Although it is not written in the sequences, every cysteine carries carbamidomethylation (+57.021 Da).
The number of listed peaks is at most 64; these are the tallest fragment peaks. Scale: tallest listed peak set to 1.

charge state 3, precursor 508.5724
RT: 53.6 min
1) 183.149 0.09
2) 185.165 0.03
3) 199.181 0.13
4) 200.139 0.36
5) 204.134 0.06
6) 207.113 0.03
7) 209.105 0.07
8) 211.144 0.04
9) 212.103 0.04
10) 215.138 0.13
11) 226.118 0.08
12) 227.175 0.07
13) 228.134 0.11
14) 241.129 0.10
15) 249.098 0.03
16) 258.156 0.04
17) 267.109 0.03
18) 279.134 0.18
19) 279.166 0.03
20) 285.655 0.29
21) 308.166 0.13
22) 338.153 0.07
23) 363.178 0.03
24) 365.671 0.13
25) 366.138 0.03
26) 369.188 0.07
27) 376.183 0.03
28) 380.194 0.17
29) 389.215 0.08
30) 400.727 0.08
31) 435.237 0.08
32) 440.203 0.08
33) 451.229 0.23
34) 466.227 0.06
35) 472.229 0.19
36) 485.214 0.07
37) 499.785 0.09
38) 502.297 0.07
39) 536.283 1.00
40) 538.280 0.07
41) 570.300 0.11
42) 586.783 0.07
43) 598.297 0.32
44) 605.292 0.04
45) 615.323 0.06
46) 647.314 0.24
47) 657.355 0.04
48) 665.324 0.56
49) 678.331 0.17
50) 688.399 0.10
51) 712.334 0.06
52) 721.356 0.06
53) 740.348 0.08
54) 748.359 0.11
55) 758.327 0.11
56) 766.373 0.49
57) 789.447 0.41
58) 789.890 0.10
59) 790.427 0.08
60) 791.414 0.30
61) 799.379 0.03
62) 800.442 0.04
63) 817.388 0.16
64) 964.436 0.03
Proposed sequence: LEHAFCTETRPY
Posterior probability: 99%
Molecular formula: C67H98N18O21S
Monoisotopic mass: 1522.6875 Da
Error: +5.2 ppm
Intensity explained: 47%
Backbone bonds with an ion: 8 of 11
Protein's organism: Homo sapiens
Stretches of unproven order: L1-H3, P11-Y12
Peak identities:
y4: 536.283
y5: 665.324
y6: 766.373
b5: 598.297
y5-18: 647.314
b4: 451.229
y2: 279.134
b3: 380.194
a2: 215.138
y6-18: 748.359
a5: 570.300
b6: 758.327
y3: 435.237
b4^2+: 226.118
internal-HA: 209.105
internal-EHAF: 485.214
internal-TR: 258.156
internal-EH: 267.109
internal-EH-18: 249.098

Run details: The sample material stems from Homo sapiens. Experimental condition: material: cell lysate tryptic digest; method: 1D RP UHPLC-MS/MS, 180 min gradient. Fragmentation type: HCD.